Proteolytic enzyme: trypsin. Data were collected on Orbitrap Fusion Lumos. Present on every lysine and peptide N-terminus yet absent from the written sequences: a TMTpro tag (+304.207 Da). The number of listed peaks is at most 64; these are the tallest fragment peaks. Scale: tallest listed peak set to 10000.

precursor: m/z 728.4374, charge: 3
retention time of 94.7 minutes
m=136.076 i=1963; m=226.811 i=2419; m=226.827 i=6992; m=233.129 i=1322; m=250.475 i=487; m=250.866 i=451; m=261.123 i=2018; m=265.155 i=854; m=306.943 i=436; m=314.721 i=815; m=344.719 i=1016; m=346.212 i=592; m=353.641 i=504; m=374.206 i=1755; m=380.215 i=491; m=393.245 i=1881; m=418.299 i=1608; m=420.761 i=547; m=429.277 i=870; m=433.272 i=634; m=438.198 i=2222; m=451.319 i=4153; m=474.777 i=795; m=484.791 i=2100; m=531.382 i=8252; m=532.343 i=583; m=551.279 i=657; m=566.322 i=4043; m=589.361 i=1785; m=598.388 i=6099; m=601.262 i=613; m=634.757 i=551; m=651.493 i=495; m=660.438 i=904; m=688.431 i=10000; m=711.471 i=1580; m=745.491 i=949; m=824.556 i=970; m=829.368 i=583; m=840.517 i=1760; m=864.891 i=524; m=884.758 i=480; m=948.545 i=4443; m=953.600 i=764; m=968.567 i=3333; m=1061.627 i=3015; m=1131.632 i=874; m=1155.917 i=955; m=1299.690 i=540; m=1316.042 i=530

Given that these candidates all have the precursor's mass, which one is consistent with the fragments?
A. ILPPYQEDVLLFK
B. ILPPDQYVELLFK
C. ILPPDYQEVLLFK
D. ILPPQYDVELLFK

Option B, ILPPDQYVELLFK.

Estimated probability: 99%
Interpreted peaks: 451.319 y1 +K; 598.388 y2 +F; 711.471 y3 +L; 824.556 y4 +L; 953.600 y5 +E; 418.299 b1 +I; 531.382 b2 +L; 840.517 b5 +PPD; 968.567 b6 +Q; 1131.632 b7 +Y; 438.198 internal-PPDQ; 601.262 internal-PPDQY; 136.076 immonium Y